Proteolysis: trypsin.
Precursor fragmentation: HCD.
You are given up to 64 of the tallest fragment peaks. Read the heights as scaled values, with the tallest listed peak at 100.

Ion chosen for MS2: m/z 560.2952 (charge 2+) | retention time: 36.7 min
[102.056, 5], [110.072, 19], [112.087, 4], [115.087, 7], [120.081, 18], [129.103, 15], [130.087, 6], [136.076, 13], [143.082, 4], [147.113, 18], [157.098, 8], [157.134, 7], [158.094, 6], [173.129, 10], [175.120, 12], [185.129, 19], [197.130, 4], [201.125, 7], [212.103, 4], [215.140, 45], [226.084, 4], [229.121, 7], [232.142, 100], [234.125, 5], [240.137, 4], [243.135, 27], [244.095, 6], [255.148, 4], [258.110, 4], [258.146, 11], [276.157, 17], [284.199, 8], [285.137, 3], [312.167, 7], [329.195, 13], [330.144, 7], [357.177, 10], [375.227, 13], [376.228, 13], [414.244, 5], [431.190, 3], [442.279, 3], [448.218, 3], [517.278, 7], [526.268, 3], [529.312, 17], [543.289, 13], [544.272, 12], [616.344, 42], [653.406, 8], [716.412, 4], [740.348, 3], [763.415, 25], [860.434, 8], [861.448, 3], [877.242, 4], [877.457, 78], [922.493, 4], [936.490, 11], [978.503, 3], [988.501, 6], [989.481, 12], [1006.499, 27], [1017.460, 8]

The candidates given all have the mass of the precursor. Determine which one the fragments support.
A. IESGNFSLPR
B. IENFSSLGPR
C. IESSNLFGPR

Result: B, IENFSSLGPR. Counting the matched b and y ions gives 4 for A, 10 for B and 5 for C.

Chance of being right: 99%
Annotated peaks: 175.120 y1, 329.195 y3, 442.279 y4, 529.312 y5, 616.344 y6, 763.415 y7, 877.457 y8, 1006.499 y9, 243.135 b2, 357.177 b3, 158.094 y1-NH3, 255.148 y2-NH3, 312.167 y3-NH3, 860.434 y8-NH3, 989.481 y9-NH3, 215.140 a2, 173.129 int(SL-CO), 201.125 int(SL), 226.084 int(EN-H2O), 240.137 int(SLG-H2O), 244.095 int(EN), 258.146 int(SLG), 102.056 immonium E, 112.087 immonium R-NH3, 120.081 immonium F